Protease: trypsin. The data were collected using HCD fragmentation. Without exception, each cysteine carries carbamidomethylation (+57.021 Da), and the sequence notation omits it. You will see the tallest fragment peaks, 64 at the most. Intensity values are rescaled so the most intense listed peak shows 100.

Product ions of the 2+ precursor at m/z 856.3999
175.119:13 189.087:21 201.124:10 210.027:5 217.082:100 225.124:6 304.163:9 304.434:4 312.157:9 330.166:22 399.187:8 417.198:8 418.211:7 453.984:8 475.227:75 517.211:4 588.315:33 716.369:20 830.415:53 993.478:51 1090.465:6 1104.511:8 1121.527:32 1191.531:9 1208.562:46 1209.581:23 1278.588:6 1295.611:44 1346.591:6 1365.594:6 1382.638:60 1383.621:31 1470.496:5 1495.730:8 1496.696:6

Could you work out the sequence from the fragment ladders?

For the precursor at m/z 856.3999 in charge state 2+, the neutral mass is 1710.785 Da.

y ladder, read from the C-terminal end, beginning with water plus a proton (19.018):
y1 175.119: +156.101 = R
y2 304.163: +129.044 = E
y3 418.211: +114.048 = N
y4 475.227: +57.016 = G
y5 588.315: +113.088 = L/I
y6 716.369: +128.054 = Q
y7 830.415: +114.046 = N
y8 993.478: +163.063 = Y
y9 1121.527: +128.049 = Q
y10 1208.562: +87.035 = S
y11 1295.611: +87.049 = S
y12 1382.638: +87.027 = S
y13 1495.730: +113.092 = L/I
Intact peptide (MH+) less the final y ion: 216.06 = a gap (could be D + T, or E + S, in either order)

b fragments, read from the N-terminus, starting with one proton (1.007):
b2 217.082: +216.075 = a gap (could be D + T, or E + S, in either order)
b3 330.166: +113.084 = L/I
b4 417.198: +87.032 = S

That gives <gap 216.075>LSSSQYNQLGNER; these steps do not settle the rest. Any L could be I.

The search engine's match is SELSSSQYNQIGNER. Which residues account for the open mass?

216.075: SE, 216.075 by calculation
Peptide mass: 1710.781 Da (calculated).

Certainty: near certain, 99%
Ion assignments: {"175.119": "y1", "189.087": "a2", "201.124": "internal LS", "217.082": "b2", "304.163": "y2", "312.157": "b3-H2O", "330.166": "b3", "399.187": "b4-H2O", "417.198": "b4", "418.211": "y3", "475.227": "y4", "588.315": "y5", "716.369": "y6", "830.415": "y7", "993.478": "y8", "1104.511": "y9-NH3", "1121.527": "y9", "1191.531": "y10-NH3", "1208.562": "y10", "1278.588": "y11-NH3", "1295.611": "y11", "1365.594": "y12-NH3", "1382.638": "y12", "1495.730": "y13"}